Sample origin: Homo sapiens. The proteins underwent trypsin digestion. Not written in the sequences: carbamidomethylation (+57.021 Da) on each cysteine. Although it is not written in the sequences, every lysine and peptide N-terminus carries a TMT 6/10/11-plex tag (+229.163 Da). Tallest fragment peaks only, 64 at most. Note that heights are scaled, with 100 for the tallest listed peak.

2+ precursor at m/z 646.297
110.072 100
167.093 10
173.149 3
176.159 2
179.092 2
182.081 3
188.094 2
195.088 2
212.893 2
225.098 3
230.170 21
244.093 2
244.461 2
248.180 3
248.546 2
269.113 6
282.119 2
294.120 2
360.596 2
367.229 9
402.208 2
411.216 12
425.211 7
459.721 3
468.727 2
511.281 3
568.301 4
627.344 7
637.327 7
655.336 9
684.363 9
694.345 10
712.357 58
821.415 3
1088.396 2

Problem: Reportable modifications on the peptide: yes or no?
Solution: None.

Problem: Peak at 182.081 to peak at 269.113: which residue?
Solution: gap=87.032; residue=serine (S); residue mass=87.032

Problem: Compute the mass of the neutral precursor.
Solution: Applying (m/z − 1.00728) × 2 yields 1290.579 Da.

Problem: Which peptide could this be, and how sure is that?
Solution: HGSGSGHSSSY 0.99

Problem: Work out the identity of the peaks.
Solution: 110.07 = immonium H, 167.09 = int(GH-28), 182.08 = y1, 195.09 = int(GH), 225.10 = int(HS), 230.17 = whole tag, 269.11 = y2, 282.12 = int(SGH), 367.23 = b1, 425.21 = b7(2+), 459.72 = b8-18(2+), 468.73 = b8(2+), 511.28 = b3, 568.30 = b4, 627.34 = a5, 637.33 = b5-18, 655.34 = b5, 684.36 = a6, 694.35 = b6-18, 712.36 = b6

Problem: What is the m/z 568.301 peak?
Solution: m/z 568.301 is assigned as b4, that is, the first 4 residues (HGSG), charge 1+.

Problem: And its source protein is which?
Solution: Hornerin (HRNR, Q86YZ3), residues 947 to 957.

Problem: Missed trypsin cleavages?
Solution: None.

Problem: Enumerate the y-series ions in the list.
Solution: y1 and y2.